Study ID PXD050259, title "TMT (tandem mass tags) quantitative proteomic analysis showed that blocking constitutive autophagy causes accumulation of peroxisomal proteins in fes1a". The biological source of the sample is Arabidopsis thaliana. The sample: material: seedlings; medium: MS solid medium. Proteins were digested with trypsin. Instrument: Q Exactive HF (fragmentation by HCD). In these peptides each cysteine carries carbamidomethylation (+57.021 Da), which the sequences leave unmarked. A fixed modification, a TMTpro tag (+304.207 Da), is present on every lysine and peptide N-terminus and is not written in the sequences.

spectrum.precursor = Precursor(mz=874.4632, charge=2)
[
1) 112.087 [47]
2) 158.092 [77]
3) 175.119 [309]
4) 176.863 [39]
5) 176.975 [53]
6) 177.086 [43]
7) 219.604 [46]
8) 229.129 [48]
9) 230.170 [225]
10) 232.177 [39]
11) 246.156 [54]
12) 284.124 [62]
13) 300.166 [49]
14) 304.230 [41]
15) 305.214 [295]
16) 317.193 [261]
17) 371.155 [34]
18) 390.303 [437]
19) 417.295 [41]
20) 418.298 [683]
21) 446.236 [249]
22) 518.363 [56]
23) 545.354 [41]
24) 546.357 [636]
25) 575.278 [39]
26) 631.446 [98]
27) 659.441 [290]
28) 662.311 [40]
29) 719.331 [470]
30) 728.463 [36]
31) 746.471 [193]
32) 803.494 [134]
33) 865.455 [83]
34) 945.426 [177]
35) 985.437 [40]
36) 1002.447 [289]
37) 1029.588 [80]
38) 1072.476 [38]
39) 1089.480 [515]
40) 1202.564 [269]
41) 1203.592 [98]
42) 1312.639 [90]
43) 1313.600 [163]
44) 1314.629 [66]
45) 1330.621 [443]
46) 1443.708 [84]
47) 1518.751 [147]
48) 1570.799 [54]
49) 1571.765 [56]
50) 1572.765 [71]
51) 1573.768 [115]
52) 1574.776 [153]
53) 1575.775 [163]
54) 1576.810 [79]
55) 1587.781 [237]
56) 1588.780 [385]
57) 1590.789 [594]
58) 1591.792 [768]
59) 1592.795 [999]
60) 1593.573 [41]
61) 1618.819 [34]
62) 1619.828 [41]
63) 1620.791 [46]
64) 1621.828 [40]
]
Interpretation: IQISGPEGSEEAAR (firm)
Modifications: only the fixed ones
Molecular formula: C67[13C]7H123N19[15N]2O27
Precursor mass error: +2.6 ppm
Intensity explained: 57%
Cleavages seen: 12 of 13
Fragment assignments:
[
1) 112.087 [47] <immonium R-NH3>
2) 158.092 [77] <y1-NH3+>
3) 175.119 [309] <y1+>
4) 176.863 [39] <?>
5) 176.975 [53] <?>
6) 177.086 [43] <?>
7) 219.604 [46] <?>
8) 229.129 [48] <y2-NH3+>
9) 230.170 [225] <?>
10) 232.177 [39] <?>
11) 246.156 [54] <y2+>
12) 284.124 [62] <internal GPE>
13) 300.166 [49] <y3-NH3+>
14) 304.230 [41] <?>
15) 305.214 [295] <cleaved tag>
16) 317.193 [261] <y3+>
17) 371.155 [34] <internal SGPE>
18) 390.303 [437] <a1+>
19) 417.295 [41] <?>
20) 418.298 [683] <b1+>
21) 446.236 [249] <y4+>
22) 518.363 [56] <a2+>
23) 545.354 [41] <?>
24) 546.357 [636] <b2+>
25) 575.278 [39] <y5+>
26) 631.446 [98] <a3+>
27) 659.441 [290] <b3+>
28) 662.311 [40] <y6+>
29) 719.331 [470] <y7+>
30) 728.463 [36] <b4-H2O+>
31) 746.471 [193] <b4+>
32) 803.494 [134] <b5+>
33) 865.455 [83] <prec-H2O++>
34) 945.426 [177] <y9+>
35) 985.437 [40] <?>
36) 1002.447 [289] <y10+>
37) 1029.588 [80] <b7+>
38) 1072.476 [38] <?>
39) 1089.480 [515] <y11+>
40) 1202.564 [269] <y12+>
41) 1203.592 [98] <?>
42) 1312.639 [90] <?>
43) 1313.600 [163] <y13-NH3+>
44) 1314.629 [66] <?>
45) 1330.621 [443] <y13+>
46) 1443.708 [84] <?>
47) 1518.751 [147] <?>
48) 1570.799 [54] <?>
49) 1571.765 [56] <?>
50) 1572.765 [71] <?>
51) 1573.768 [115] <?>
52) 1574.776 [153] <?>
53) 1575.775 [163] <?>
54) 1576.810 [79] <?>
55) 1587.781 [237] <?>
56) 1588.780 [385] <?>
57) 1590.789 [594] <?>
58) 1591.792 [768] <?>
59) 1592.795 [999] <?>
60) 1593.573 [41] <?>
61) 1618.819 [34] <?>
62) 1619.828 [41] <?>
63) 1620.791 [46] <?>
64) 1621.828 [40] <?>
]